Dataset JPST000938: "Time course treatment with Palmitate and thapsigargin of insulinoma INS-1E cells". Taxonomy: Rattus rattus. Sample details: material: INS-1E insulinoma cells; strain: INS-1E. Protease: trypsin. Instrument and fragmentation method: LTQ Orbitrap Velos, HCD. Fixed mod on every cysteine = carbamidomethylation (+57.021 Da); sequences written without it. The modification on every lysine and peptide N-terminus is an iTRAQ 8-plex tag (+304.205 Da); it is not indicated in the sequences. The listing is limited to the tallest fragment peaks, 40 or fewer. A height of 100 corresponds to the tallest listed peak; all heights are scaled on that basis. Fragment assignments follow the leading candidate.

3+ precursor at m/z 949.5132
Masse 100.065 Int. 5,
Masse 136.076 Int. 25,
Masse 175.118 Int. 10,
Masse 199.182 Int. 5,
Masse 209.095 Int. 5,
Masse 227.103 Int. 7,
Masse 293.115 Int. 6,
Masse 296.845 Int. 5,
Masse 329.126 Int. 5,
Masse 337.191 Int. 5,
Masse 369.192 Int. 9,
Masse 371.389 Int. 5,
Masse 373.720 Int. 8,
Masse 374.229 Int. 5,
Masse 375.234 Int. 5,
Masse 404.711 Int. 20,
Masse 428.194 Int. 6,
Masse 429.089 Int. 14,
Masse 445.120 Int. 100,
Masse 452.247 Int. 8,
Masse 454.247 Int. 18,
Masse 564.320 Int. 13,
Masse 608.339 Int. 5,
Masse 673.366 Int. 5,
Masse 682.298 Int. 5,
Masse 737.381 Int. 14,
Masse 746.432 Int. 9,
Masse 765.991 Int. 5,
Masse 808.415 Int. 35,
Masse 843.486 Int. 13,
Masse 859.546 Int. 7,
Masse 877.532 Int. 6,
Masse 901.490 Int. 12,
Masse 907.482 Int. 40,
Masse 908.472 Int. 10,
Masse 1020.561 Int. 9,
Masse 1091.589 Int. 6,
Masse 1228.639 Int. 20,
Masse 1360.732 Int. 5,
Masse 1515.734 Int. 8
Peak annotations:
  175.118 y1
  375.234 y3
  901.490 y8
  1228.639 y11
  452.247 b1
  608.339 b3
  737.381 b4
  808.415 b5
  907.482 b6
  1020.561 b7
  843.486 b6-CH4SO
  329.126 internal PAC
  428.194 internal PACV
  908.472 b6 isotope
Best hit: M(ox)GVEAVLALLEATPETPACVVSLR (probable)
Chemical formula: C117[13C]7H212N31[15N]O39S2; Matched intensity: 38%; Cleavages seen: 10 of 23; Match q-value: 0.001; Neutral mass: 2845.518 Da; Stretches of unproven order: G2-V3, A8-T13, P14-T16, P17-V21, S22-L23